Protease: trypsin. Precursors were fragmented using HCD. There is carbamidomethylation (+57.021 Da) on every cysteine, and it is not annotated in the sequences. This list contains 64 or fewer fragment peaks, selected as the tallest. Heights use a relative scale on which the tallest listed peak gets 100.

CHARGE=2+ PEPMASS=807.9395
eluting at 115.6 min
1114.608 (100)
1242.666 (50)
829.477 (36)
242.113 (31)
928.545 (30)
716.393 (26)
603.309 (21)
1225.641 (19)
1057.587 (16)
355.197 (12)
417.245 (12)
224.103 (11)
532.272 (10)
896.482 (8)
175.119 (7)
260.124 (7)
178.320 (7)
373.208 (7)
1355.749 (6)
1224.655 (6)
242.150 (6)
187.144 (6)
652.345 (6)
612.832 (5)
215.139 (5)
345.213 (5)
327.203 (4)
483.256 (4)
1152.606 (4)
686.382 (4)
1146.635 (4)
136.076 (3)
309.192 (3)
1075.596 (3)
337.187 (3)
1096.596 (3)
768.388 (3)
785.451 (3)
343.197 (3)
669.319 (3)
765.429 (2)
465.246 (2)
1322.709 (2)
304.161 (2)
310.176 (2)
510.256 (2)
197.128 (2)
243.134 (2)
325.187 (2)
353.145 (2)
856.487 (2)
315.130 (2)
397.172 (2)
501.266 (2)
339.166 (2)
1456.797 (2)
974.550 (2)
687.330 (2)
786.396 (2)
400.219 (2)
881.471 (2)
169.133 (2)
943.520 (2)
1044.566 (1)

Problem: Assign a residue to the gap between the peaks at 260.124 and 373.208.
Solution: The two peaks differ by 113.084; this matches leucine or isoleucine (L/I), residue mass 113.084.

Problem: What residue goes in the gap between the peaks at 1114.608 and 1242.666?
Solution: For a gap of 128.058, the match is glutamine (Q), with residue mass 128.059.

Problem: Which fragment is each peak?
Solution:
y1: 175.119
y2: 304.161
y3: 417.245
y4: 532.272
y5: 603.309
y6: 716.393
y7: 829.477
y8: 928.545
y9: 1057.587
y10: 1114.608
y11: 1242.666
y12: 1355.749
y13: 1456.797
b3: 260.124
b4: 373.208
b5: 501.266
b7: 687.330
b8: 786.396
y3-NH3: 400.219
y10-H2O: 1096.596
y11-H2O: 1224.655
y11-NH3: 1225.641
y11-H2O++: 612.832
b3-H2O: 242.113
b4-H2O: 355.197
b5-H2O: 483.256
b7-H2O: 669.319
b8-H2O: 768.388
b9-H2O: 881.471
a4: 345.213
TL-CO internal: 187.144
TL-H2O internal: 197.128
TL internal: 215.139
LQ internal: 242.150
LE internal: 243.134
QGE internal: 315.130
TLQ-H2O internal: 325.187
TLQ internal: 343.197

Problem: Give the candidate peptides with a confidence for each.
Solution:
1. GTTLQGEVLLADLER (99%)

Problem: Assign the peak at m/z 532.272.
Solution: That's y4 at m/z 532.272, in other words the last 4 residues (DLER), charge 1+.

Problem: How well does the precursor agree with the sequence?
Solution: The calculated value is m/z 807.9385, and the resulting error is +1.2 ppm.